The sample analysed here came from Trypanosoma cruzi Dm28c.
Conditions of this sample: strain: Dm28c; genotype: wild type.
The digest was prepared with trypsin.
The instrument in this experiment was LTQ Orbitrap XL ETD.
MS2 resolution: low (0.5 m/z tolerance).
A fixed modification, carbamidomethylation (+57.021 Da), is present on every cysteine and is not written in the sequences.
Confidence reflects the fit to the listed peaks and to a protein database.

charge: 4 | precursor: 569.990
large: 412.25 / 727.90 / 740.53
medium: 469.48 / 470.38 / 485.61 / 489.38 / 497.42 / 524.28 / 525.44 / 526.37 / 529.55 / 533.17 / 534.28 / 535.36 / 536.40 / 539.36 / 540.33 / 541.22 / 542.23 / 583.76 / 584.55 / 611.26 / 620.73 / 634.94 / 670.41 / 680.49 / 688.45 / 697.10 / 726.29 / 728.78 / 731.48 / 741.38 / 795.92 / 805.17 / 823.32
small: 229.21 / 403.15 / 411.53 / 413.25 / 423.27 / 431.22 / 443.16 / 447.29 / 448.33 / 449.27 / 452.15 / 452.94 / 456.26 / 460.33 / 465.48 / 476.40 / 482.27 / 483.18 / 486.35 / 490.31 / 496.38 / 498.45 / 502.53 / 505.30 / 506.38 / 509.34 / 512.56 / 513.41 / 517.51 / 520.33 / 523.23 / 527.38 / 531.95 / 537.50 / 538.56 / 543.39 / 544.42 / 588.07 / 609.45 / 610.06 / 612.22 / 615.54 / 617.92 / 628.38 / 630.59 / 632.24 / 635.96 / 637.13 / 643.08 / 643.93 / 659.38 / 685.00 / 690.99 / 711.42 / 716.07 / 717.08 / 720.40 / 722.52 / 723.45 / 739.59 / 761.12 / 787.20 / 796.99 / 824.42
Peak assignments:
m/z 611.26: y5+
m/z 726.29: y6+ +D
m/z 823.32: y7+ +P
m/z 229.21: b2+ +VE
m/z 670.41: b12++
m/z 727.90: b13++ +D
m/z 485.61: b13+++
m/z 634.94: b11++ or y17+++
m/z 612.22: y5+ M+1
m/z 824.42: y7+ M+1
Matches:
1) VEM(ox)DGHHLDAFADPDDDYAK	0.99
PTMs: oxidation on M3
Chemical formula: C97H137N25O37S
Theoretical neutral mass: 2275.9328 Da
Explained intensity: 29%
Cleavages seen: 5 of 19
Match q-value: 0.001
Source protein: Putative cytochrome c oxidase subunit V (C3747_126g102, A0A2V2WHI3)
Location: 110-129
Observed mass: 2275.931 Da
Residues the ladder does not order: V1-E2, M3-A12, D16-K20